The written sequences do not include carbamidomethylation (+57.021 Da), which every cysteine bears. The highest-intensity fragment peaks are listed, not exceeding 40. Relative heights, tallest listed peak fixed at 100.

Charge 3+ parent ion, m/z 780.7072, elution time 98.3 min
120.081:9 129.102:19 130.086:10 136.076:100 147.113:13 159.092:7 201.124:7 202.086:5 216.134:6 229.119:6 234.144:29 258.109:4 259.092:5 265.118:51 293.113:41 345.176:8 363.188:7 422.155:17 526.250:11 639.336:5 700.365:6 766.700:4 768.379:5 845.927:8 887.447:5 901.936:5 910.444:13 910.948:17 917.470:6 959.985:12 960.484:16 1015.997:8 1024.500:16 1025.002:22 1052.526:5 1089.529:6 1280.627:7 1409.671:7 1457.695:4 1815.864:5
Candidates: {"YEEVEQYYQRALEIYESK": "almost certain"}
Mods: none
Monoisotopic mass: 2339.0958 Da
Explained intensity: 87%
Backbone bonds with an ion: 11 of 17
Source protein: Kinesin light chain (LOC113503845, A0A7E5WLX2)
Protein's organism: Trichoplusia ni
Ion assignments: 129.102 (y1-H2O), 130.086 (y1-NH3), 136.076 (Imm-Y), 147.113 (y1), 201.124 (int. EV-CO), 216.134 (y2-H2O), 229.119 (int. EV), 234.144 (y2), 258.109 (int. EQ), 259.092 (int. EE), 265.118 (a2), 293.113 (b2), 345.176 (y3-H2O), 363.188 (y3), 422.155 (b3), 526.250 (y4), 639.336 (y5), 700.365 (y11 2+), 768.379 (y6), 845.927 (y13 2+), 901.936 (y14-NH3 2+), 910.444 (y14 2+), 910.948 (y14 2+ isotope), 959.985 (y15 2+), 960.484 (y15 2+ isotope), 1015.997 (y16-NH3 2+), 1024.500 (y16 2+), 1025.002 (y16 2+ isotope)

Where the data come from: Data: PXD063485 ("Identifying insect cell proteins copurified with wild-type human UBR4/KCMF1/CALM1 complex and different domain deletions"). Biological source: Trichoplusia ni. Sample conditions: strain: High Five cells; material: purified recombinant human UBR4/KCMF1/CALM1 complex with copurified insect proteins; extract: HisTrap affinity and size-exclusion purification. Peptides were generated by digestion with trypsin. Instrument and fragmentation method: Orbitrap Exploris 480, HCD.